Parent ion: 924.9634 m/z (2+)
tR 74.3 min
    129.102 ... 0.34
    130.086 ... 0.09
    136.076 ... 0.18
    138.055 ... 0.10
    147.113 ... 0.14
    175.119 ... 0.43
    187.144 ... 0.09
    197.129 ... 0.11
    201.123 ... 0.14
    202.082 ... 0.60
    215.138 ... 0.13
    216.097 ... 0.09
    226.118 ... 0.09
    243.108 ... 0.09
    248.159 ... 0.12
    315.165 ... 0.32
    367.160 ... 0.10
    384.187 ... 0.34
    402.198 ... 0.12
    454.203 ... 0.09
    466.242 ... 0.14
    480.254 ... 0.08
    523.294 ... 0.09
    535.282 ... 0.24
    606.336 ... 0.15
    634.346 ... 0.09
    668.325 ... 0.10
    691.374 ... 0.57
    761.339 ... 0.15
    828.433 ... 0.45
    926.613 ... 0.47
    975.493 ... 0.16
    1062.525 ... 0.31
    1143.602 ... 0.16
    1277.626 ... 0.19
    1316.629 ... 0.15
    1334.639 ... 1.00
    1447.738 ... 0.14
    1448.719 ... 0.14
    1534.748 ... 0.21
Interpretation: SNLSIGSQSFHGVSSVSR (99%)
Modifications: none; Bonds covered: 12 of 17; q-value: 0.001; Protein's organism: Schistosoma mansoni; Cleavage: one end was not made by the enzyme
Assignments: y1 (175.119); y5 (535.282); y6 (634.346); y7 (691.374); y8 (828.433); y9 (975.493); y10 (1062.525); y12 (1277.626); y13 (1334.639); y14 (1447.738); y15 (1534.748); b2 (202.082); b3 (315.165); b4 (402.198); y13-H2O (1316.629); b4-H2O (384.187); internal LS (201.123); internal SQ (216.097)

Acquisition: The specimen is from Schistosoma mansoni. Digestion: trypsin.